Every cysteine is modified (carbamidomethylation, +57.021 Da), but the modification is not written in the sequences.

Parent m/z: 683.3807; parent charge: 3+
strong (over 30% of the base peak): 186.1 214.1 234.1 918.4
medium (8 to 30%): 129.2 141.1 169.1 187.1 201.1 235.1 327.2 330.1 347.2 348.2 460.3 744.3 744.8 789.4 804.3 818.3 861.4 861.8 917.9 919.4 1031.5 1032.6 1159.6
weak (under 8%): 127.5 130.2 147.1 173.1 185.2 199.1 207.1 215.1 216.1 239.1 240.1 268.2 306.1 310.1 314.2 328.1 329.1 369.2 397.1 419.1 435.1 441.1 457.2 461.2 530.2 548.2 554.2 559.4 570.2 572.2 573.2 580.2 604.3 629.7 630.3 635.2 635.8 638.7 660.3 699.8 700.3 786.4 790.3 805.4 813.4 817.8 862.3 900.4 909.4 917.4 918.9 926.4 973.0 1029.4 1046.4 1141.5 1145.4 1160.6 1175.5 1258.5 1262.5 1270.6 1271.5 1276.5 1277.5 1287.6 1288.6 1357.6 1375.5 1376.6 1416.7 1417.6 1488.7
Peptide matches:
1. NVLSFAEQKLEETVLLSK | very strong
Elemental formula: C92H154N22O30 | Error: +0.1 ppm | Intensity explained: 55% | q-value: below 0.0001 | Protein: 5-methyltetrahydropteroyltriglutamate--homocysteine methyltransferase (metE, Q117R7) | Protein positions: 338-355 | Protein's organism: Trichodesmium erythraeum
Ions assigned: 186.1 -> a2, 918.4 -> y8, 214.1 -> b2, 234.1 -> y2, 1031.5 -> y9, 347.2 -> y3, 460.3 -> y4, 1159.6 -> y10, 917.9 -> y16 2+, 861.8 -> y15 2+, 327.2 -> b3, 1032.6 -> y9 M+1, 744.3 -> b7-NH3 or y13 2+, 789.4 -> y7, 818.3 -> y14 2+, 330.1 -> y3-NH3, 1160.6 -> y10 M+1, 660.3 -> y6, 147.1 -> y1, 329.1 -> y3-H2O, 559.4 -> y5, 900.4 -> y8-H2O, 216.1 -> y2-H2O, 630.3 -> b11 2+, 790.3 -> y7 M+1, 310.1 -> b3-NH3, 461.2 -> y4 M+1, 397.1 -> b4-NH3, 1416.7 -> y12

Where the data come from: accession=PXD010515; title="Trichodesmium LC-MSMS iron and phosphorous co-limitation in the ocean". Sample origin: Trichodesmium erythraeum IMS101. Sample details: strain: IMS101. Proteolysis was carried out with trypsin. The data come from Orbitrap Fusion. The fragment scans are low resolution (about ±0.5 m/z).